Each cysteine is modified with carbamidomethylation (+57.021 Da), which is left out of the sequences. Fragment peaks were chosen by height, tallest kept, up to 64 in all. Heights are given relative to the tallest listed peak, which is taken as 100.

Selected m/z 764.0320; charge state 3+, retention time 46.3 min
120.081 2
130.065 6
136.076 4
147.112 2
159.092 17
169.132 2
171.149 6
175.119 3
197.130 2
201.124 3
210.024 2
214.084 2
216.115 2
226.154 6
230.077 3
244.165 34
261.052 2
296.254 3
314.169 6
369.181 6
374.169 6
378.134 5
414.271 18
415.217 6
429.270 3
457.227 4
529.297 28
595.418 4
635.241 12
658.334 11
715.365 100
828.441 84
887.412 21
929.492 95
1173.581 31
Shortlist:
1. VVDTTNDASSGAGWTIGEN(deam)GLPK: 0.90
Cleavages seen: 10 of 22; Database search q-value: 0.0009; Protein: Uncharacterized protein (CHLRE_13g573400v5, A8HSV0); Position in protein: 169-191; Organism: Chlamydomonas reinhardtii
Peak annotations:
120.081 2 ?
130.065 6 ?
136.076 4 ?
147.112 2 y1
159.092 17 W immonium
169.132 2 ?
171.149 6 a2
175.119 3 ?
197.130 2 ?
201.124 3 ?
210.024 2 ?
214.084 2 ?
216.115 2 ?
226.154 6 y2-H2O
230.077 3 int ND
244.165 34 y2
261.052 2 ?
296.254 3 ?
314.169 6 b3
369.181 6 ?
374.169 6 ?
378.134 5 ?
414.271 18 y4
415.217 6 b4
429.270 3 ?
457.227 4 ?
529.297 28 y5
595.418 4 ?
635.241 12 ?
658.334 11 y6
715.365 100 y7
828.441 84 y8
887.412 21 ?
929.492 95 y9
1173.581 31 ?

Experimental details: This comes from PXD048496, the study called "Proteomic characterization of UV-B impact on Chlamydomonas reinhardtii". The biological material was derived from Chlamydomonas reinhardtii. Protein digestion was performed with trypsin. Spectra from Q Exactive HF.